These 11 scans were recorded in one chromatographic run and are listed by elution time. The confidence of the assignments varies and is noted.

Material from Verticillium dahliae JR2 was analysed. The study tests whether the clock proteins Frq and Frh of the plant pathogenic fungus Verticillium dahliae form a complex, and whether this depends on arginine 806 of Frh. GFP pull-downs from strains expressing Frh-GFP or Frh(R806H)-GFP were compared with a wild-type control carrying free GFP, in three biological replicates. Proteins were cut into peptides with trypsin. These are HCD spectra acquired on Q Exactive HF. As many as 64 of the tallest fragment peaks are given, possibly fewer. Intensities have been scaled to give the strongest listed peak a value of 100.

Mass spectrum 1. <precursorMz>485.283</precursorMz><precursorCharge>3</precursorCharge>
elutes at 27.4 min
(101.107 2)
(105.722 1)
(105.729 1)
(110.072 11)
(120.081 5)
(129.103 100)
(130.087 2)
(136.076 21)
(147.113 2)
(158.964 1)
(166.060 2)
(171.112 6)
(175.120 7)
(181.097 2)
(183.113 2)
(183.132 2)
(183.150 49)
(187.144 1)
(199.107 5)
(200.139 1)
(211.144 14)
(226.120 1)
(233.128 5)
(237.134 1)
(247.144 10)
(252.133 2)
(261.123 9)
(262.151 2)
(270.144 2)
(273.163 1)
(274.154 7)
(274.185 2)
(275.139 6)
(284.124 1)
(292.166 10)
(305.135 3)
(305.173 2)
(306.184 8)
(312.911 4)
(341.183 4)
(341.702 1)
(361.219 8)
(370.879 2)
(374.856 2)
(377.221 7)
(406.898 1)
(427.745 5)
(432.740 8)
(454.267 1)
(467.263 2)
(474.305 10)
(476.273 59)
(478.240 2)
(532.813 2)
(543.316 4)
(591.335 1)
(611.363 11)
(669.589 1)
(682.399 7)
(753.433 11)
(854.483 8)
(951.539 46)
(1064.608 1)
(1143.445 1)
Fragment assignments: y1 +R = 175.120; y2 +S = 262.151; y3 +V = 361.219; y4 +L = 474.305; y5 +H = 611.363; y5(2+) = 306.184; y6 +A = 682.399; y6(2+) = 341.702; y7 +A = 753.433; y7(2+) = 377.221; y8 +T = 854.483; y8(2+) = 427.745; y9 +P = 951.539; y9(2+) = 476.273; y10 +I = 1064.608; y10(2+) = 532.813; b2 +KY = 292.166; y9-H2O(2+) = 467.263; b2-H2O = 274.154; b2-NH3 = 275.139; a1 = 101.107; internal-PT-CO = 171.112; internal-PT-H2O = 181.097; internal-PI-CO = 183.150; internal-PT = 199.107; internal-PI = 211.144; internal-YP-CO = 233.128; internal-PTA-H2O = 252.133; internal-YP = 261.123; internal-PTA = 270.144; internal-PTAA = 341.183; internal-PTAAH = 478.240; imm. H = 110.072; imm. Y = 136.076
Possible peptides:
#1 KYPIPTAAHLVSR isolated at M+1: almost certain
Modifications: none
Formula: C67H109N19O17
Calculated mass: 1451.8249 Da
Share of listed intensity explained: 68%
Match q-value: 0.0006
Protein's organism: Verticillium dahliae
Precursor neutral mass: 1452.827 Da (M+1 peak)
Residues the ladder does not order: K1-Y2

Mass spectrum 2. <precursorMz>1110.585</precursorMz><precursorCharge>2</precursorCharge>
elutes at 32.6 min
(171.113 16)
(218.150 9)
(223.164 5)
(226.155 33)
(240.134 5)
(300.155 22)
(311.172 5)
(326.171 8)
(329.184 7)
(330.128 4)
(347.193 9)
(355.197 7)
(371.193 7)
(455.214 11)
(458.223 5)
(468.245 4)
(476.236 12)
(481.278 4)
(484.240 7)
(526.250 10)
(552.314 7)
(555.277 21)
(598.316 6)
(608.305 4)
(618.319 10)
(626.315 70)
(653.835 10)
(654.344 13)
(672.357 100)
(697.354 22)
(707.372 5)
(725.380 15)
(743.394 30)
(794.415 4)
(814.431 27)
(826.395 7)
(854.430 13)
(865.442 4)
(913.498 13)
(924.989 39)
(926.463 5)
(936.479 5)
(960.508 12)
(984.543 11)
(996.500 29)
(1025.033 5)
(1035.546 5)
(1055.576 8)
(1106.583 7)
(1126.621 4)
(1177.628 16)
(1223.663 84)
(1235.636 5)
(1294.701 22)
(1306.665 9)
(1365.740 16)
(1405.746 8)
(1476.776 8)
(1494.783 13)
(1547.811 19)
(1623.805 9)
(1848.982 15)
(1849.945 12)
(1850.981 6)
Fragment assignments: y2 +AK = 218.150; y3 +E = 347.193; y4 +E = 476.236; y6 +PV = 672.357; y7 +A = 743.394; y8 +A = 814.431; y9 +V = 913.498; y10 +A = 984.543; y11 +A = 1055.576; y12 +A = 1126.621; y13 +P = 1223.663; y14 +A = 1294.701; y15 +A = 1365.740; y16 +E = 1494.783; y19 +PKE = 1848.982; y19(2+) = 924.989; y20(2+) +A = 960.508; y21(2+) +E = 1025.033; b2 +AV = 171.113; b3 +E = 300.155; b4 +A = 371.193; b5 +P = 468.245; b7 +KE = 725.380; b8 +E = 854.430; b10 +AA = 996.500; b13 +PAA = 1235.636; b13(2+) = 618.319; b14 +A = 1306.665; b14(2+) = 653.835; b15 +V = 1405.746; b16 +A = 1476.776; b17 +A = 1547.811; y3-H2O = 329.184; y4-H2O = 458.223; y6-H2O = 654.344; b7-H2O = 707.372; internal-PK = 226.155; internal-AAP = 240.134; internal-AAPA = 311.172; internal-PVE = 326.171; internal-EEA = 330.128; internal-PKE = 355.197; internal-PVEE = 455.214; internal-PAAAVA = 481.278; internal-PKEE = 484.240; internal-PVEEA = 526.250; internal-PKEEA = 555.277; internal-PKEEAA = 626.315
Possible peptides:
#1 AVEAPKEEAAPAAAVAAPVEEAK isolated at M+1: almost certain
Modifications: none
Formula: C97H159N25O34
Calculated mass: 2218.1481 Da
Share of listed intensity explained: 87%
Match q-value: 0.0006
Precursor neutral mass: 2219.155 Da (M+1 peak)
Residues the ladder does not order: A1-V2, K6-E7, P18-V19, A22-K23

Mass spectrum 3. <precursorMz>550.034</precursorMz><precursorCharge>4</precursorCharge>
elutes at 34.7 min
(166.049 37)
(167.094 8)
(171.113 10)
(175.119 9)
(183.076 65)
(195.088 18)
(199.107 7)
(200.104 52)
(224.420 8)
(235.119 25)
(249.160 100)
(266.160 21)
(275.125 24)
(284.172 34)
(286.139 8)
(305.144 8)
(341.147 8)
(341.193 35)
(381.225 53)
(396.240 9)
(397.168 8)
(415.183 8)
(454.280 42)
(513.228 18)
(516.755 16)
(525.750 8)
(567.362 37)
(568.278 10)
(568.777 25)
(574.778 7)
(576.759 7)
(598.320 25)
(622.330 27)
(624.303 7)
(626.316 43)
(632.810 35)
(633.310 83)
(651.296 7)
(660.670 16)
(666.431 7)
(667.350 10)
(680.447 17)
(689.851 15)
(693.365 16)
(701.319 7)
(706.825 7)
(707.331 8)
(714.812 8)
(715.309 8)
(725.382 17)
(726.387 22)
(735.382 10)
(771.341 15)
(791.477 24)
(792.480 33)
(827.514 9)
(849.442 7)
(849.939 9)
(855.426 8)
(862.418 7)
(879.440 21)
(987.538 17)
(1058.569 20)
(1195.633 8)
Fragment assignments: y2 +HK = 284.172; y3 +G = 341.193; y4 +L = 454.280; y5 +L = 567.362; y6 +L = 680.447; y7 +F = 827.514; y8 +C(+57.02) = 987.538; y9 +A = 1058.569; y10 +H = 1195.633; y10(2+) = 598.320; y12(2+) +HH = 735.382; y14(2+) +DI = 849.442; b2 +AQ = 200.104; y2-H2O = 266.160; b2-NH3 = 183.076; internal-GLD = 286.139; internal-EGLD = 415.183; y14(2+) iso1 = 849.939
Possible peptides:
#1 AQEGLDIHHHAC(+57.02)FLLLGHK isolated at M+1: almost certain
Modifications: carbamidomethylation on C12
Formula: C98H150N30O26S
Calculated mass: 2195.1058 Da
Share of listed intensity explained: 33%
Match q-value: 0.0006
Precursor neutral mass: 2196.107 Da (M+1 peak)
Residues the ladder does not order: A1-Q2, E3-L5, D6-I7, H18-K19

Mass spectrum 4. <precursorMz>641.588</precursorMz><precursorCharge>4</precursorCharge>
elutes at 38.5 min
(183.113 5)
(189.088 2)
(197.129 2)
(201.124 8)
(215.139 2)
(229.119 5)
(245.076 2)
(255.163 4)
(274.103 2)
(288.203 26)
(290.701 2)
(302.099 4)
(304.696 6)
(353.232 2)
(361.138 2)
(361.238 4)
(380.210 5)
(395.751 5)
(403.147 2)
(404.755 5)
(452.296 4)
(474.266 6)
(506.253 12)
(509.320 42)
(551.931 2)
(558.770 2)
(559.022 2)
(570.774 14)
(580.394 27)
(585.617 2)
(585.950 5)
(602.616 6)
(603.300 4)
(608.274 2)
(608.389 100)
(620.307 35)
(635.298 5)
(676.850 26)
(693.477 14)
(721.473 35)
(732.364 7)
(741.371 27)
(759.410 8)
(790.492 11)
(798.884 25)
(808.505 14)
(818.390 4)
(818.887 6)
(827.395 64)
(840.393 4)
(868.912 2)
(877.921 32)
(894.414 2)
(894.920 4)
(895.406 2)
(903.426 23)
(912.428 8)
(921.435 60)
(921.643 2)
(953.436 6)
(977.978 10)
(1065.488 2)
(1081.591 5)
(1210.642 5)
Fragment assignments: y2 +LR = 288.203; y4 +GE = 474.266; y6 +RE = 759.410; y6(2+) = 380.210; y8(2+) +HD = 506.253; y9(2+) +E = 570.774; y10(2+) +V = 620.307; y11(2+) +I = 676.850; y12(2+) +E = 741.371; y13(2+) +D = 798.884; y14(2+) +G = 827.395; y14(3+) = 551.931; y15(2+) +T = 877.921; y15(3+) = 585.617; y16(2+) +S = 921.435; y17(2+) +L = 977.978; b3 +RPV = 353.232; b4 +V = 452.296; b5 +G = 509.320; b5(2+) = 255.163; b6 +V = 608.389; b6(2+) = 304.696; b7 +L = 721.473; b7(2+) = 361.238; b8 +S = 808.505; b8(2+) = 404.755; b11 +TGD = 1081.591; b12 +E = 1210.642; y12-H2O(2+) = 732.364; y14-H2O(2+) = 818.390; y14-NH3(2+) = 818.887; y15-H2O(2+) = 868.912; y16-H2O(2+) = 912.428; b8-H2O = 790.492; b8-H2O(2+) = 395.751; a6 = 580.394; a7 = 693.477; internal-LS-H2O = 183.113; internal-ST = 189.088; internal-PV = 197.129; internal-LS = 201.124; internal-VE = 229.119; internal-DE = 245.076; internal-TGD = 274.103; internal-GDE = 302.099; internal-STGD = 361.138; internal-TGDE = 403.147; y15(3+) iso1 = 585.950
Possible peptides:
#1 RPVVGVLSTGDEIVEHDREGELR isolated at M+1: almost certain
Modifications: none
Formula: C108H180N34O38
Calculated mass: 2561.3198 Da
Share of listed intensity explained: 91%
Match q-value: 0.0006
Protein's organism: Verticillium dahliae
Precursor neutral mass: 2562.323 Da (M+1 peak)
Residues the ladder does not order: R1-V3, H16-D17, R18-E19, G20-E21, L22-R23

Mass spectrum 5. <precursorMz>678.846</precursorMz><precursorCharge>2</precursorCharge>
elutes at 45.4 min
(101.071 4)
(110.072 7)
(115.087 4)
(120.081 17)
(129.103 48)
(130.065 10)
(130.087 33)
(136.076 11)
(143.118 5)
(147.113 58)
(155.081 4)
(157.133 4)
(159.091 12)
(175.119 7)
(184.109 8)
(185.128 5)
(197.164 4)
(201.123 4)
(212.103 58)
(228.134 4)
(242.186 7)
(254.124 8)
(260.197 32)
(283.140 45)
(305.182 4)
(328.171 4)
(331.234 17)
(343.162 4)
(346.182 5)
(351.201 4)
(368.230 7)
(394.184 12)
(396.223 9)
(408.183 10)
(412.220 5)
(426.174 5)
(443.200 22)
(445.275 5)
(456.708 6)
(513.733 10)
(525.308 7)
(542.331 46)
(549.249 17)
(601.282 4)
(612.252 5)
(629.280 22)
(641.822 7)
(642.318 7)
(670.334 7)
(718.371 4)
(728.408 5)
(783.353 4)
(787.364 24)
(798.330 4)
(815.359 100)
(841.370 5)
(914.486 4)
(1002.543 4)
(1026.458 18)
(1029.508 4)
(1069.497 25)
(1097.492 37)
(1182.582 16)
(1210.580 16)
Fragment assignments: y1 +K = 147.113; y2 +L = 260.197; y3 +A = 331.234; y4 +N = 445.275; y5 +P = 542.331; y6 +W = 728.408; y7 +W = 914.486; y8 +D = 1029.508; b2 +(+57.02)-NR = 328.171; b3 +D = 443.200; b4 +W = 629.280; b5 +W = 815.359; b5(2+) = 408.183; b6(2+) +P = 456.708; b7 +N = 1026.458; b7(2+) = 513.733; b8 +A = 1097.492; b8(2+) = 549.249; b9 +L = 1210.580; y1-H2O = 129.103; y1-NH3 = 130.087; y2-H2O = 242.186; y5-NH3 = 525.308; b3-NH3 = 426.174; b4-NH3 = 612.252; b5-NH3 = 798.330; a4 = 601.282; a5 = 787.364; a8 = 1069.497; a9 = 1182.582; precursor-NH3(2+) = 670.334; internal-AL-CO = 157.133; internal-PN-CO = 184.109; internal-AL = 185.128; internal-PN = 212.103; internal-PNA = 283.140; internal-PNAL = 396.223; imm. W = 159.091
Possible peptides:
#1 (+57.02)-NRDWWPNALK: more likely than not
Precursor neutral mass: 1355.677 Da

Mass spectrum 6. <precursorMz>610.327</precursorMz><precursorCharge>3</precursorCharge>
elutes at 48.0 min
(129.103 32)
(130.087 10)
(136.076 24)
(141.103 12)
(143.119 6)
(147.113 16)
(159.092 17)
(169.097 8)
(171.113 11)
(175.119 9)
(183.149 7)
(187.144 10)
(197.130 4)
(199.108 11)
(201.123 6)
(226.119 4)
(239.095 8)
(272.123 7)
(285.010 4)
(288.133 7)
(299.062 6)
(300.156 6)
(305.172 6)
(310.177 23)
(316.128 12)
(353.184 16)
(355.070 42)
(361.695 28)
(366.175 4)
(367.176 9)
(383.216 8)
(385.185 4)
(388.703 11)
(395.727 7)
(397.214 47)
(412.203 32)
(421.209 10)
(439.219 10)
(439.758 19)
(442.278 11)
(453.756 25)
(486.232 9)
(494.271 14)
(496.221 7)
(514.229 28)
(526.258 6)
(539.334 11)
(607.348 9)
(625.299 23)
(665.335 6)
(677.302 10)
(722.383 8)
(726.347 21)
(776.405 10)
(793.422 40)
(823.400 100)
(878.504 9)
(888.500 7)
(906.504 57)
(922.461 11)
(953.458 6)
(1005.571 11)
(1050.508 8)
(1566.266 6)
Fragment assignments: y1 +K = 147.113; y2 +Y = 310.177; y3 +E = 439.219; y4 +W = 625.299; y5 +T = 726.347; y6 +P = 823.400; y6(2+) = 412.203; y7 +V = 922.461; b4 = 494.271; b6 +LD = 722.383; b6(2+) = 361.695; b7 +A = 793.422; b7(2+) = 397.214; b8 +L = 906.504; b8(2+) = 453.756; b9 +V = 1005.571; y1-H2O = 129.103; y1-NH3 = 130.087; y3-H2O = 421.209; b6-NH3(2+) = 353.184; b7-NH3(2+) = 388.703; b8-H2O = 888.500; a8 = 878.504; internal-PT-CO = 171.113; internal-VP = 197.130; internal-PT = 199.108; internal-TW = 288.133; internal-LDA = 300.156; internal-WE = 316.128; internal-EVH = 366.175; internal-PTW-H2O = 367.176; internal-PTW = 385.185; internal-PTWE = 514.229; imm. Y = 136.076; imm. W = 159.092
Possible peptides:
#1 KEVHLDALVPTWEYK isolated at M+1: almost certain
Modifications: none
Formula: C86H130N20O24
Calculated mass: 1826.9567 Da
Share of listed intensity explained: 72%
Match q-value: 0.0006
Precursor neutral mass: 1827.959 Da (M+1 peak)
Residues the ladder does not order: K1-H4, L5-D6

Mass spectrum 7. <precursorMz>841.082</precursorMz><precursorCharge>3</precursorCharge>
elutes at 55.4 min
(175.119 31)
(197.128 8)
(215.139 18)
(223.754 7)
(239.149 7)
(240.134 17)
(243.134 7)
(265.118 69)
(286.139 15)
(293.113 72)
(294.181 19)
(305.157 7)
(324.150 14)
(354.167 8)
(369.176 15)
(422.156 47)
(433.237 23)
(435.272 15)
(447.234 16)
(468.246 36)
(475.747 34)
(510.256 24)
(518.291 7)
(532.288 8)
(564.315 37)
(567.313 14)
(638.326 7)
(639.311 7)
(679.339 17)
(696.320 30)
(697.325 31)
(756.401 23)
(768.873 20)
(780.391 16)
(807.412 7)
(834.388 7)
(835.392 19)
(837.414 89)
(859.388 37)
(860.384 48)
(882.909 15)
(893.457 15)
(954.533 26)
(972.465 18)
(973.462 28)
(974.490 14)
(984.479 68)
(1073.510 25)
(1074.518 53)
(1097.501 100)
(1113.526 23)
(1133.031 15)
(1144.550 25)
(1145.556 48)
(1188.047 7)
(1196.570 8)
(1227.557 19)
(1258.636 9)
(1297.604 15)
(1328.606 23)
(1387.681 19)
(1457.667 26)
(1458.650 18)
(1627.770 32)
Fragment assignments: y1 +R = 175.119; y3 +FL = 435.272; y4 +E = 564.315; y5 +D = 679.339; y6 +T = 780.391; y7 +G = 837.414; y8 +F = 984.479; y9 +E = 1113.526; y10 +N = 1227.557; y11 +T = 1328.606; y12 +E = 1457.667; y14 +GI = 1627.770; y15(2+) +H = 882.909; y20(2+) = 1196.570; b6 = 756.401; b7 +H = 893.457; b7(2+) = 447.234; b8(2+) +G = 475.747; b9(2+) +I = 532.288; b13(2+) = 768.873; y20-NH3(2+) = 1188.047; b2-H2O = 239.149; b2-NH3 = 240.134; b3-NH3 = 369.176; b11-H2O(2+) = 638.326
Possible peptides:
#1 KQELAWHGIETNEFGTDEFLR isolated at M+1: almost certain
Modifications: none
Formula: C113H166N30O36
Calculated mass: 2519.2081 Da
Share of listed intensity explained: 37%
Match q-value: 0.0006
Protein's organism: Verticillium dahliae
Precursor neutral mass: 2520.224 Da (M+1 peak)
Residues the ladder does not order: Q2-W6, F19-L20

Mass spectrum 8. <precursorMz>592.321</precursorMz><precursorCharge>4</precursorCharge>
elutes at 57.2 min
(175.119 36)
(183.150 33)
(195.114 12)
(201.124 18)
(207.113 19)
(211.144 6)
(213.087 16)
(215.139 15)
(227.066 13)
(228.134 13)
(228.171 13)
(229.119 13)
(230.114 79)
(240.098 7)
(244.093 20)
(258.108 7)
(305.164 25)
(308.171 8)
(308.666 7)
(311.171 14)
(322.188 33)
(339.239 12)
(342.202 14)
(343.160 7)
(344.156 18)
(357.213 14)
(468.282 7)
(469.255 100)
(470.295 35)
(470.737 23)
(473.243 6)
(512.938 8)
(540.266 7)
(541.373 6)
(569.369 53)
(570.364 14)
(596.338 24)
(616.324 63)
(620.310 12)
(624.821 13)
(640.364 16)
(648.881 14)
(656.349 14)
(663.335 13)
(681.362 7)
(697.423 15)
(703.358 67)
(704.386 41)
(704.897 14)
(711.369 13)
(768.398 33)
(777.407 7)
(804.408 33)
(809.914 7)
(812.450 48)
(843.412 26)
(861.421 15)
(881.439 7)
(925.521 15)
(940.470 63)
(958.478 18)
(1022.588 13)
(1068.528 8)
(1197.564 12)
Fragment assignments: y1 +R = 175.119; y2 +F = 322.188; y3 +F = 469.255; y4 +F = 616.324; y4(2+) = 308.666; y5 +S = 703.358; y6 +T = 804.408; y7 +G = 861.421; y8 +P = 958.478; y13(2+) = 777.407; b2 +KV = 228.171; b3 +E = 357.213; b4 +L = 470.295; b5 +V = 569.369; b6 +Q = 697.423; b7 +D = 812.450; b9 +PL = 1022.588; b11(2+) +KE = 640.364; b12(2+) +Q = 704.386; y2-NH3 = 305.164; y7-H2O = 843.412; y8-H2O = 940.470; y8-H2O(2+) = 470.737; y9-H2O = 1068.528; y10-H2O = 1197.564; y11-H2O(2+) = 663.335; y13-H2O(2+) = 768.398; b2-NH3 = 211.144; a5 = 541.373; internal-VE-CO = 201.124; internal-DP = 213.087; internal-VQ = 228.134; internal-VE = 229.119; internal-EQ-CO = 230.114; internal-EQ-H2O = 240.098; internal-QD = 244.093; internal-EQ = 258.108; internal-PLK = 339.239; internal-VEL = 342.202; internal-VQD = 343.160; internal-PLKE = 468.282; internal-PLKEQ = 596.338
Possible peptides:
#1 KVELVQDPLKEQPGTSFFFR isolated at M+1: almost certain
Modifications: none
Formula: C110H169N27O31
Calculated mass: 2364.2478 Da
Share of listed intensity explained: 79%
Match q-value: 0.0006
Precursor neutral mass: 2365.255 Da (M+1 peak)
Residues the ladder does not order: K1-V2, P8-L9, K10-E11

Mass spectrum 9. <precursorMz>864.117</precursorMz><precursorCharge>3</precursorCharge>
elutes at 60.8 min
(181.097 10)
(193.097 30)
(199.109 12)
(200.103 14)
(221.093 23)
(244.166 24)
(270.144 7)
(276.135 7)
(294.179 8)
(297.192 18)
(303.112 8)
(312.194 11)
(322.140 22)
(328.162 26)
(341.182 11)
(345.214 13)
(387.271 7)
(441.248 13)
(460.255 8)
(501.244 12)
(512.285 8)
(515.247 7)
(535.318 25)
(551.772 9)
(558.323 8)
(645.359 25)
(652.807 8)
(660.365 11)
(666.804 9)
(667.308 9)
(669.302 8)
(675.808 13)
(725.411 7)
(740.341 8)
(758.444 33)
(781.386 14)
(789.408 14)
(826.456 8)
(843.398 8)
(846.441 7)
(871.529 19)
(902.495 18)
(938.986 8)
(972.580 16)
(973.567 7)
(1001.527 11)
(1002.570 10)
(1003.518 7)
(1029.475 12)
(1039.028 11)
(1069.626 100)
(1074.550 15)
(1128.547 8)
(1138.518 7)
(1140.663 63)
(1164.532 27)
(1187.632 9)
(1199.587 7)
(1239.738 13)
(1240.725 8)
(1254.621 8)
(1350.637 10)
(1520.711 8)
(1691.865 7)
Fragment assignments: y2 +PK = 244.166; y3 +T = 345.214; y5 +NV = 558.323; y6 +S = 645.359; y7 +I = 758.444; y8 +I = 871.529; y9 +T = 972.580; y10 +P = 1069.626; y10(2+) = 535.318; y11 +A = 1140.663; y12 +V = 1239.738; b2 +GY = 221.093; b3 +T = 322.140; b7 = 781.386; b11 = 1164.532; b12(2+) +W = 675.808; b14 +VA = 1520.711; b12-H2O(2+) = 666.804; b12-NH3(2+) = 667.308; a2 = 193.097; internal-TP-H2O = 181.097; internal-TP = 199.109; internal-TPA = 270.144; internal-PAK = 297.192; internal-PTI = 312.194; internal-PAKY = 460.255; internal-PN(+0.98)GNWV = 669.302
Possible peptides:
#1 GYTPAKYPN(+0.98)GNWVAPTIISNVTPK isolated at M+1: more likely than not
#2 GYTPAKYPNGN(+0.98)WVAPTIISNVTPK isolated at M+1: less likely
Precursor neutral mass: 2589.329 Da (M+1 peak)

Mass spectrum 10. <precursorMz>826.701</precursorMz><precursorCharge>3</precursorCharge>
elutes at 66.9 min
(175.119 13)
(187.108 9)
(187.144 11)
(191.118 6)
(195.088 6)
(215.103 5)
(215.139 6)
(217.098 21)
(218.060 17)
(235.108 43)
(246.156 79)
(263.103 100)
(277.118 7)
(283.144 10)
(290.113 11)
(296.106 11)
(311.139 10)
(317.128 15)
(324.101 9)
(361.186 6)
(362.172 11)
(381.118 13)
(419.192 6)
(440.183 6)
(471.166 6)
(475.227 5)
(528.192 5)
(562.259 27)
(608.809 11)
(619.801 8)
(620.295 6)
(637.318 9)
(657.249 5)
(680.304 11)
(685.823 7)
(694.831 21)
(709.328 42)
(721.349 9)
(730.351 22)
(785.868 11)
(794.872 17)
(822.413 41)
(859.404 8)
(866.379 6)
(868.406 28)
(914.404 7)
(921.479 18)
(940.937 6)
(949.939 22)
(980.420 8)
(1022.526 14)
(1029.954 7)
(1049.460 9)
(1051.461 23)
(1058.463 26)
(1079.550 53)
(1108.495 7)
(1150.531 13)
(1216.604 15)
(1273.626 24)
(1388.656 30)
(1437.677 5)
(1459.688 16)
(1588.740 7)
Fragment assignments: y1 +R = 175.119; y2 +A = 246.156; y3 +D = 361.186; y4 +N = 475.227; y5 +S = 562.259; y6 +F = 709.328; y7 +L = 822.413; y8 +V = 921.479; y9 +T = 1022.526; y10 +G = 1079.550; y11 +H = 1216.604; y11(2+) = 608.809; y12 +G = 1273.626; y12(2+) = 637.318; y13 +N(+0.98) = 1388.656; y13(2+) = 694.831; y14 +A = 1459.688; y14(2+) = 730.351; y15 +E = 1588.740; y15(2+) = 794.872; y16(2+) +F = 868.406; y17(2+) +Y = 949.939; y18(2+) +C(+57.02) = 1029.954; y19(2+) +G = 1058.463; b2 +FD = 263.103; b3 +V = 362.172; b4 +G = 419.192; y13-H2O(2+) = 685.823; y14-H2O(2+) = 721.349; y15-H2O(2+) = 785.868; y16-H2O(2+) = 859.404; y17-H2O(2+) = 940.937; y19-H2O(2+) = 1049.460; a2 = 235.108; internal-DV-CO = 187.108; internal-GH = 195.088; internal-DV = 215.103; internal-GC(+57.02) = 218.060; internal-FE = 277.118; internal-YF-CO = 283.144; internal-C(+57.02)Y-CO = 296.106; internal-YF = 311.139; internal-VGC(+57.02) = 317.128; internal-C(+57.02)Y = 324.101; internal-YFE = 440.183; internal-GC(+57.02)YF = 528.192
Possible peptides:
#1 FDVGC(+57.02)YFEAN(+0.98)GHGTVLFSNDAR isolated at M+1: highly likely
Modifications: carbamidomethylation on C5 and deamidation on N10
Formula: C109H153N29O36S
Calculated mass: 2476.0754 Da
Share of listed intensity explained: 83%
Precursor neutral mass: 2477.081 Da (M+1 peak)
Residues the ladder does not order: F1-D2

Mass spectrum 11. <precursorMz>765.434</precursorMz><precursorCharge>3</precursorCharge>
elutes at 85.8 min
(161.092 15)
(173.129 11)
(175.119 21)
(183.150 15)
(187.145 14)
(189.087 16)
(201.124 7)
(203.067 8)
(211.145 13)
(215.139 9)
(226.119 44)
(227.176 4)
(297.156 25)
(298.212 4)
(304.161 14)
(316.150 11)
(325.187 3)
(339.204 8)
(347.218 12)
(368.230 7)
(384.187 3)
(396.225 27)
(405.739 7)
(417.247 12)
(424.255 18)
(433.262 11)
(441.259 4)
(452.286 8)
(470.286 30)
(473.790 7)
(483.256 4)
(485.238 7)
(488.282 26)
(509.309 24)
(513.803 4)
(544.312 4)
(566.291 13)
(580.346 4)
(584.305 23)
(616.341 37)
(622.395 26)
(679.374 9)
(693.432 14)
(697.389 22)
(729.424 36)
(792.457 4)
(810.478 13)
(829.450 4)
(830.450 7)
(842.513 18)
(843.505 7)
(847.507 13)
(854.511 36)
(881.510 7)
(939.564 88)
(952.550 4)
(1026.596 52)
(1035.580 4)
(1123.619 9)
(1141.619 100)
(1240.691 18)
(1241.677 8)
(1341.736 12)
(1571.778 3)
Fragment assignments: y1 +R = 175.119; y2 +E = 304.161; y3 +L = 417.247; y4 +A = 488.282; y5 +Q = 616.341; y6 +L = 729.424; y7 +L = 842.513; y8 +P = 939.564; y8(2+) = 470.286; y9 +S = 1026.596; y9(2+) = 513.803; y10 +D = 1141.619; y11 +V = 1240.691; y12 +T = 1341.736; b2 +TS = 189.087; b5 +PQA = 485.238; b6 +V = 584.305; b7 +I = 697.389; b8 +I = 810.478; b9 +A = 881.510; b10 +A = 952.550; y10-H2O = 1123.619; b6-H2O = 566.291; b7-H2O = 679.374; b8-H2O = 792.457; b11-H2O = 1035.580; a2 = 161.092; internal-TV-CO = 173.129; internal-PL-CO = 183.150; internal-TV = 201.124; internal-DS = 203.067; internal-PL = 211.145; internal-PQ = 226.119; internal-II = 227.176; internal-PQA = 297.156; internal-IIA = 298.212; internal-TVD = 316.150; internal-SPQA = 384.187; internal-PQAV = 396.225; internal-PLLQ = 452.286; internal-PQAVI = 509.309; internal-PQAVII = 622.395
Possible peptides:
#1 TSPQAVIIAATVDSPLLQALER isolated at M+1: almost certain
Modifications: none
Formula: C101H173N27O33
Calculated mass: 2292.2689 Da
Share of listed intensity explained: 80%
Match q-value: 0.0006
Precursor neutral mass: 2293.280 Da (M+1 peak)
Residues the ladder does not order: T1-S2, P3-A5